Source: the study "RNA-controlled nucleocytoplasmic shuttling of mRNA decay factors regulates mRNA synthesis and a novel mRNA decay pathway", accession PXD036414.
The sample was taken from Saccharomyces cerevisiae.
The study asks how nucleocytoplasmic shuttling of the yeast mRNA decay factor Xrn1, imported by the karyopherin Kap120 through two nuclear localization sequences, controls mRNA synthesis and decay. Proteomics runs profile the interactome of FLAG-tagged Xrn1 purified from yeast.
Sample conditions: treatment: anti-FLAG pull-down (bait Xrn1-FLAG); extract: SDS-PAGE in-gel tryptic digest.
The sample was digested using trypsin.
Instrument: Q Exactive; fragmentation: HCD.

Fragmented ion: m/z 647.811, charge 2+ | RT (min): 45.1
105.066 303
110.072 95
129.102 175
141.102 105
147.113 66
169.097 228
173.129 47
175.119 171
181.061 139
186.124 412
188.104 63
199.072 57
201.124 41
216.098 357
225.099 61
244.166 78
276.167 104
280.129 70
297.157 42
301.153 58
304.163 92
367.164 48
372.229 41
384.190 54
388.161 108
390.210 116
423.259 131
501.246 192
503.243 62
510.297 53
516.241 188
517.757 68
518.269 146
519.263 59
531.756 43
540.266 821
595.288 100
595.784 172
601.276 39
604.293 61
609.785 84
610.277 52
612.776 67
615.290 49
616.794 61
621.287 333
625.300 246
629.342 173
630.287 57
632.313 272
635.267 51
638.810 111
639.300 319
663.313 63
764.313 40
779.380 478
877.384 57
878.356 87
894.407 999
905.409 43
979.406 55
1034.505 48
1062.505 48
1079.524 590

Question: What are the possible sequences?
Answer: SQK[Carbamidomethyl]DFNQNTR, 90%

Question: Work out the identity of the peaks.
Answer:
y1: 175.119
y2: 276.167
y3: 390.210
y4: 518.269
y5: 632.313
y6: 779.380
y7: 894.407
y8: 1079.524
y8(2+): 540.266
y9(2+): 604.293
b2: 216.098
b4: 516.241
b5: 663.313
b7: 905.409
y4-NH3: 501.246
y5-NH3: 615.290
y7-NH3: 877.384
y8-NH3: 1062.505
y8-NH3(2+): 531.756
y9-H2O(2+): 595.288
y9-NH3(2+): 595.784
b2-NH3: 199.072
b3-NH3: 384.190
a2: 188.104
parent-H2O(2+): 638.810
parent-NH3(2+): 639.300
internal K[Carbamidomethyl]D: 301.153

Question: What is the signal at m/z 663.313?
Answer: That's b5 at m/z 663.313, in other words the first 5 residues (SQKDF), charge 1+.

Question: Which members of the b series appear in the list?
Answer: b2, b4, b5 and b7.

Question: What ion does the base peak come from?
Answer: Assignment for m/z 894.407: y7, i.e. the last 7 residues (DFNQNTR), charge 1+.